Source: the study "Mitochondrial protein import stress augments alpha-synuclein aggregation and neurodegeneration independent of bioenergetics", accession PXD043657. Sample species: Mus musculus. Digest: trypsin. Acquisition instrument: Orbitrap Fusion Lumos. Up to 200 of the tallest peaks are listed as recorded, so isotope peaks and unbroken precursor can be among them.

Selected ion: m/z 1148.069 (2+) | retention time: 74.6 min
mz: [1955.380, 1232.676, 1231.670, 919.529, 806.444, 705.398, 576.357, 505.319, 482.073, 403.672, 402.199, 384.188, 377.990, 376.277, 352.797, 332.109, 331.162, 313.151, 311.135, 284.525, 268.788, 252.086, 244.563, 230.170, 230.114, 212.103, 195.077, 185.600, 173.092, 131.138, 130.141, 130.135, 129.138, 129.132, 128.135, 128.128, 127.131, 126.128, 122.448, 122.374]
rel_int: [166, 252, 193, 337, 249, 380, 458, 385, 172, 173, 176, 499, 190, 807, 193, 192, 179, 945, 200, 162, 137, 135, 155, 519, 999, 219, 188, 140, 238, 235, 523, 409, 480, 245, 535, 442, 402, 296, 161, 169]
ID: TQTAIASEDM[Oxidation]PNTLTEAEK[TMT6plex]
Conf.: firm
Modified residues: oxidation on M10 and a TMT 6/10/11-plex tag on K19 | Bond coverage: 10 of 18 | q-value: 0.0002 | Protein match: Spectrin beta chain, non-erythrocytic 1 (Sptbn1, Q62261) | Location: 1081-1099 | Protein's organism: Mus musculus | Observed mass: 2294.123 Da
Peak assignments:
126.128,tag reporter
127.131,tag reporter
128.128,tag reporter
128.135,tag reporter
129.132,tag reporter
129.138,tag reporter
130.135,tag reporter
130.141,tag reporter
131.138,tag reporter
173.092,int TA
212.103,b2-H2O
230.114,b2
230.170,cleaved tag
313.151,b3-H2O
331.162,b3
332.109,int SED
376.277,y1
384.188,b4-H2O
402.199,b4
505.319,y2
576.357,y3
705.398,y4
806.444,y5
919.529,y6
1231.670,y9
1232.676,y9 13C